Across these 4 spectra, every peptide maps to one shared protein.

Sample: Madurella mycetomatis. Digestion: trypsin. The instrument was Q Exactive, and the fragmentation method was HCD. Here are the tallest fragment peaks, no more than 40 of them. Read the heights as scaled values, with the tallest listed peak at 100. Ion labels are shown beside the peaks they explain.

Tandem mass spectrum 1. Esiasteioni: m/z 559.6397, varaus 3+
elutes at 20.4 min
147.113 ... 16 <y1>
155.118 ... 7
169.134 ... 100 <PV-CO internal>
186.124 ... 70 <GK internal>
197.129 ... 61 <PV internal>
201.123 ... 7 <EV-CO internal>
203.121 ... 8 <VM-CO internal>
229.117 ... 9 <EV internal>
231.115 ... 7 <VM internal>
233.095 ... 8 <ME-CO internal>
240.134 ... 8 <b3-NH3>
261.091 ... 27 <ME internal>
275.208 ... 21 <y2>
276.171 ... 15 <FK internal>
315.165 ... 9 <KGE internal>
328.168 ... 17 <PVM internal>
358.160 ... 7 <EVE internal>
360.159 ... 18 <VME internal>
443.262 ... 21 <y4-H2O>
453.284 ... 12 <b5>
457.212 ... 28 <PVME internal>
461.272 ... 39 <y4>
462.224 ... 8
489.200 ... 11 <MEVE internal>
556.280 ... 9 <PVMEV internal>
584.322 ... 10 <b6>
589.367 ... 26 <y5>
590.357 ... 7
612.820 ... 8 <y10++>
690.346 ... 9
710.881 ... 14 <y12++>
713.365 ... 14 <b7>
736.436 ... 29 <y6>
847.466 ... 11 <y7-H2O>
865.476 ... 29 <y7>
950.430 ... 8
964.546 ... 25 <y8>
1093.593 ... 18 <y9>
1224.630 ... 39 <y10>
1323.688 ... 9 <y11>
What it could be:
1. AGKPVMEVEFKGEKK | 0.99

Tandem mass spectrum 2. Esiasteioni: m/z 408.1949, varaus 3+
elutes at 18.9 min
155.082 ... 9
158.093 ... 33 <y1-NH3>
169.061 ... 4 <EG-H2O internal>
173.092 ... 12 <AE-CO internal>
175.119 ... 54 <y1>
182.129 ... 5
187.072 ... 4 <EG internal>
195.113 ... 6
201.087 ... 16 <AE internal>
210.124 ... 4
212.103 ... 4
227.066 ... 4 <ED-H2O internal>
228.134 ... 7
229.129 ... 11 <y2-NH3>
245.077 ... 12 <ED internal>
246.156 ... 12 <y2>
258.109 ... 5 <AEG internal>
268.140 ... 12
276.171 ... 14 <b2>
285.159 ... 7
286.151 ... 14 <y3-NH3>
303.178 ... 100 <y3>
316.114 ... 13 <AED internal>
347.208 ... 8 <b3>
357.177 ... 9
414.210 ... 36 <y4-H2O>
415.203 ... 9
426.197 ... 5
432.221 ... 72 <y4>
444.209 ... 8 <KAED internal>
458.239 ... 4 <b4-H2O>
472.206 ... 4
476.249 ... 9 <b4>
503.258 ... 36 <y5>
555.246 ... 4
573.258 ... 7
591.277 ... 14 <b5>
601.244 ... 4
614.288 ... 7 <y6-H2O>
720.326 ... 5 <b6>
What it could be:
1. FKAEDEAEGAR | 0.99

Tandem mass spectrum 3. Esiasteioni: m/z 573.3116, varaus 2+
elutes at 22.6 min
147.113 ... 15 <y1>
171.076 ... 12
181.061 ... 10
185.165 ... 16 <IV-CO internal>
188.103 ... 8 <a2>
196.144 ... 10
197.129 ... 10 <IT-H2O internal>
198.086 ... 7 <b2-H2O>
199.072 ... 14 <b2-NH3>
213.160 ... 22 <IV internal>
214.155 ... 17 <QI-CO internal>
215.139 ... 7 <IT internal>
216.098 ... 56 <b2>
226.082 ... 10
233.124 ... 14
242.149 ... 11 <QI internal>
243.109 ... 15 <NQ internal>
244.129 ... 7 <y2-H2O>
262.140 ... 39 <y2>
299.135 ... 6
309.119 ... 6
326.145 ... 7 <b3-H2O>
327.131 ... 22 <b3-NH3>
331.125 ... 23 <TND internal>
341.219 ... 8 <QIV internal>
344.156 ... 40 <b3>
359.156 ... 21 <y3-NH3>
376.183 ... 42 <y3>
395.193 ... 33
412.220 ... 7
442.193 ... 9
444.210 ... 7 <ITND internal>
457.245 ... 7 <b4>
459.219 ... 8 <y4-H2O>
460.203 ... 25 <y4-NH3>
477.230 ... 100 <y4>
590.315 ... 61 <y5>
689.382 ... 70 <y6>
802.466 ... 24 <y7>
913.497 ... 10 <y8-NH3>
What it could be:
1. TNQIVITNDK | 0.99

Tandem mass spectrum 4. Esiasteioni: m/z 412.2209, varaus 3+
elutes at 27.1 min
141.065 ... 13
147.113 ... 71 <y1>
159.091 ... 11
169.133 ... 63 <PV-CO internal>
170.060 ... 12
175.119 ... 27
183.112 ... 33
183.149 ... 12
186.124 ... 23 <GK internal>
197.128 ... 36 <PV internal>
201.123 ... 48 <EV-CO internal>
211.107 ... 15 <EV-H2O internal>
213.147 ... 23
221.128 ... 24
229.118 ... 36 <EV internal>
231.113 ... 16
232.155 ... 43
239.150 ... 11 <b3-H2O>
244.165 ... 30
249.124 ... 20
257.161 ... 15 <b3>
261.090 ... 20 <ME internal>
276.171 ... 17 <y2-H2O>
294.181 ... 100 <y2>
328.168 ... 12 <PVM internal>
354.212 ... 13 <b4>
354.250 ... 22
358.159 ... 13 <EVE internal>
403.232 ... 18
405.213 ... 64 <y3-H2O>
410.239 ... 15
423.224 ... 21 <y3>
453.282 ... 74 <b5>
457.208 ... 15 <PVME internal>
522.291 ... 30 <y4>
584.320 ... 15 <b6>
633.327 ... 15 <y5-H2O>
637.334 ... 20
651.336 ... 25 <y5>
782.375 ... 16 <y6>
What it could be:
1. AGKPVMEVEFK | 0.99

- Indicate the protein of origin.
  Heat shock 70 kDa protein (MMYC01_202034, A0A175WDC7).

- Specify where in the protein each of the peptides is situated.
  AGKPVMEVEFK (96-106), AGKPVMEVEFKGEKK (96-110), TNQIVITNDK (487-496), FKAEDEAEGAR (514-524).

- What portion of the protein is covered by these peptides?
  The peptides cover 36 of the 639 residues, i.e. 6%.